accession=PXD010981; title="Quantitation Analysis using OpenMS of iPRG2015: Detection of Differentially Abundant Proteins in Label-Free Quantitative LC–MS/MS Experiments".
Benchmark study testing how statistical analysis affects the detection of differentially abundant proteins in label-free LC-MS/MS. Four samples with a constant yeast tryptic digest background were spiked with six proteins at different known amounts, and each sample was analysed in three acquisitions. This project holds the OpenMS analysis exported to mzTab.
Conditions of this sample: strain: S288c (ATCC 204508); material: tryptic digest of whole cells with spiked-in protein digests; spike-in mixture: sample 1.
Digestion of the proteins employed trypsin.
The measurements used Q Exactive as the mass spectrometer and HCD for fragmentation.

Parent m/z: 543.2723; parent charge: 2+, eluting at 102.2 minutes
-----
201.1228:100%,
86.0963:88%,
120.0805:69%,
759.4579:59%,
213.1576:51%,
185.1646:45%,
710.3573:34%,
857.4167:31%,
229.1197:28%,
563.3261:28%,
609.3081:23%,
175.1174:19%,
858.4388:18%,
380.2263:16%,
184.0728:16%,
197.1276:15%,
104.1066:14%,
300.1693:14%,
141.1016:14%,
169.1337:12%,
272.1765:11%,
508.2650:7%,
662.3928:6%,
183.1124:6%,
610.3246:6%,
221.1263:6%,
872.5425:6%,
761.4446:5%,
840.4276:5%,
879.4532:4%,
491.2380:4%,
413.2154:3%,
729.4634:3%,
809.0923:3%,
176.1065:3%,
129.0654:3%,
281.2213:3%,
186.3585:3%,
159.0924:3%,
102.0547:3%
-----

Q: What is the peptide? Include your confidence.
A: DLFTTFWR
Assignment confidence: very strong

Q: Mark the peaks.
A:
imm L/I: 86.0963
imm F: 120.0805
imm W: 159.0924
y1: 175.1174
a2: 201.1228
b2: 229.1197
y3-NH3: 491.2380
y3: 508.2650
y4: 609.3081
y5: 710.3573
y6: 857.4167

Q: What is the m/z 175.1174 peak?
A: The peak at m/z 175.1174 comes from y1, that is, the last residue (R), charge 1+.

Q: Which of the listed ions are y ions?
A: y1, y3, y4, y5 and y6.

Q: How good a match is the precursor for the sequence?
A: The calculated value is m/z 543.2744, and the resulting error is -3.8 ppm.

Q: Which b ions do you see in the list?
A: b2.